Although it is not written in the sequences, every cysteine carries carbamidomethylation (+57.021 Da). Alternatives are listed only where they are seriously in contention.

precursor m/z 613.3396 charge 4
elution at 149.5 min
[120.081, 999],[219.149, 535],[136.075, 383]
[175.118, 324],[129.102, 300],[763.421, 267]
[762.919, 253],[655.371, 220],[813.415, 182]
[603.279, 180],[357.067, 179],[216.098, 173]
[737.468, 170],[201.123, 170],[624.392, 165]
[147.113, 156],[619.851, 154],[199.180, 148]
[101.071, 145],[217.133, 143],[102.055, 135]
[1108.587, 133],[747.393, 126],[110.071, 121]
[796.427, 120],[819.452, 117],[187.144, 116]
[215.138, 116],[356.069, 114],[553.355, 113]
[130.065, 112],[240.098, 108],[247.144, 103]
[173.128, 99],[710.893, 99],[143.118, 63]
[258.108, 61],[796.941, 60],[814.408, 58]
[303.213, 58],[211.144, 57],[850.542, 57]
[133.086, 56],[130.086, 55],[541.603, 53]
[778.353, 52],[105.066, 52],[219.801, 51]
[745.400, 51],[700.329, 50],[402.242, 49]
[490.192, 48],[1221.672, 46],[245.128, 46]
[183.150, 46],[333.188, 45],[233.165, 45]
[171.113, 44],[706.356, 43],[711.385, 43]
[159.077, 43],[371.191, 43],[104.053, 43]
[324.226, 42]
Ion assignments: 175.118 -> y1 | 303.213 -> y2 | 553.355 -> y4 | 624.392 -> y5 | 737.468 -> y6 | 619.851 -> y10²⁺ | 655.371 -> y11²⁺ | 762.919 -> y13²⁺ | 819.452 -> y14²⁺ | 603.279 -> b5 | 700.329 -> b6 | 813.415 -> b7 | 1221.672 -> y10-NH3 | 710.893 -> y12-NH3²⁺ | 324.226 -> int(PLI) | 490.192 -> int(NEM(ox)V) | 101.071 -> Imm-Q | 102.055 -> Imm-E | 104.053 -> Imm-M | 110.071 -> Imm-H | 763.421 -> y13²⁺ iso1
Peptide: LNEM(ox)VPLISQACDLLLAHLKR [0.99]
Molecular formula: C107H184N30O31S2
Mass error: +4.4 ppm
Bond coverage: 11 of 20
Organism: Homo sapiens
Neutral mass: 2449.329 Da

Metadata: Biological source: Homo sapiens. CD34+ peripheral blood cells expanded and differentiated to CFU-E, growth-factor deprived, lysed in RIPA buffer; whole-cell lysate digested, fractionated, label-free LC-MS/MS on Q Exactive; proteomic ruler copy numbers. Experimental condition: strain: primary erythroid progenitor (CFU-E) cells; material: whole cell lysate; clinical group: healthy donor; treatment: unstimulated, growth factor deprived; method: label-free LC-MS/MS, Q Exactive. The protease here was trypsin. Frag. method: HCD.